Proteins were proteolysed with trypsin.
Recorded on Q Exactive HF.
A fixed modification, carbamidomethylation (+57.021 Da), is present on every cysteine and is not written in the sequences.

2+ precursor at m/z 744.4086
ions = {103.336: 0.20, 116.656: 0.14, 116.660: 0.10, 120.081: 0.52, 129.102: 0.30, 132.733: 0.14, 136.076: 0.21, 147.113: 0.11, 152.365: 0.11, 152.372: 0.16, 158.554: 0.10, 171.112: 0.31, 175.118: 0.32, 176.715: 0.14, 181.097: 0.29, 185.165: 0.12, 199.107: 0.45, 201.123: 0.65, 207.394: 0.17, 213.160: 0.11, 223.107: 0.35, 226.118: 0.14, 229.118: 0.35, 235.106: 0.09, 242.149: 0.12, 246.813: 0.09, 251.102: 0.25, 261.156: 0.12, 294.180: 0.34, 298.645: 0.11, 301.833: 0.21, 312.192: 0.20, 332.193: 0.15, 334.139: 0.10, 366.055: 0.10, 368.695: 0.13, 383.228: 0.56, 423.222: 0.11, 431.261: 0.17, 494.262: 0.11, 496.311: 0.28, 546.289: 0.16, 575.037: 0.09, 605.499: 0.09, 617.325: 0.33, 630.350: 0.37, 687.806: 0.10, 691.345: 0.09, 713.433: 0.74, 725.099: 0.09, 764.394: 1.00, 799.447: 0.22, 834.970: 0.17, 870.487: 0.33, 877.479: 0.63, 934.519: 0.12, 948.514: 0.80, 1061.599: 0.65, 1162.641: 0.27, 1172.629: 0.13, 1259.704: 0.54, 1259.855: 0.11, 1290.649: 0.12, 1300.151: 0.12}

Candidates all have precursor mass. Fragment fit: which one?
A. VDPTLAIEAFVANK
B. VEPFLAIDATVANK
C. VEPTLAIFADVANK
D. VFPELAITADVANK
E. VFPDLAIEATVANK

It's C: VEPTLAIFADVANK.

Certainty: confident
Peak identities: 120.081 [immonium F]; 129.102 [y1-H2O]; 147.113 [y1]; 171.112 [internal VA]; 181.097 [internal PT-H2O]; 199.107 [internal PT]; 201.123 [a2]; 229.118 [b2]; 261.156 [y2]; 294.180 [internal PTL-H2O]; 312.192 [internal PTL]; 332.193 [y3]; 334.139 [internal FAD]; 383.228 [internal PTLA]; 431.261 [y4]; 496.311 [internal PTLAI]; 546.289 [y5]; 617.325 [y6]; 630.350 [y12^2]; 764.394 [y7]; 877.479 [y8]; 948.514 [y9]; 1061.599 [y10]; 1162.641 [y11]; 1259.704 [y12]